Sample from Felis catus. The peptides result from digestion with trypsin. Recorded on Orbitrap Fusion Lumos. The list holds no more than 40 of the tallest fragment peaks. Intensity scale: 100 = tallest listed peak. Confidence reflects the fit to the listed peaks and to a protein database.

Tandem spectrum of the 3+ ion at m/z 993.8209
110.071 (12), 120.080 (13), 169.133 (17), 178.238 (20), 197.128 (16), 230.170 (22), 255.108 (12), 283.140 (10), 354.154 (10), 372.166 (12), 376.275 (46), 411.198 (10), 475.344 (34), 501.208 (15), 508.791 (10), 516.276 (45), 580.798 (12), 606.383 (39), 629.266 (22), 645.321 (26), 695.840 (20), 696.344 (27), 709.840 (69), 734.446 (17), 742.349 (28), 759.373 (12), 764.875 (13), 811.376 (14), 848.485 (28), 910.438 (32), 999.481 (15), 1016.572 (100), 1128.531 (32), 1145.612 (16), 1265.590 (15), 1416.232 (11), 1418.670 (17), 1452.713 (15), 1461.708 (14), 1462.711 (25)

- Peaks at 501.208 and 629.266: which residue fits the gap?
  Here the gap is 128.058, a match for glutamine (Q) with its residue mass of 128.059.

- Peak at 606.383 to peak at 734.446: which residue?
  Gap of 128.063 observed, consistent with residue mass 128.059 for glutamine (Q).

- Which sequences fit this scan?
  1) AYHEQLSVAEITNAC(cam)FEPANQMVK(tmt) (near certain, 99%)

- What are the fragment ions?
  1016.572 is y7, 376.275 is y1, 606.383 is y3, 475.344 is y2, 1128.531 is b10, 910.438 is b8-H2O, 742.349 is b6, 848.485 is y5, 629.266 is b5, 230.170 is cleaved tag, 734.446 is y4, 1145.612 is y8, 501.208 is b4, 999.481 is b9, 1452.713 is y10, 811.376 is b7-H2O, 120.080 is imm. F, 372.166 is b3, 110.071 is imm. H, 411.198 is int(PANQ), 508.791 is y7++, 283.140 is int(PAN), 354.154 is b3-H2O

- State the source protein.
  Tubulin alpha chain (LOC101090556, A0ABI7VQG5), residues 291 to 314; number of other genes with the same peptide: 4.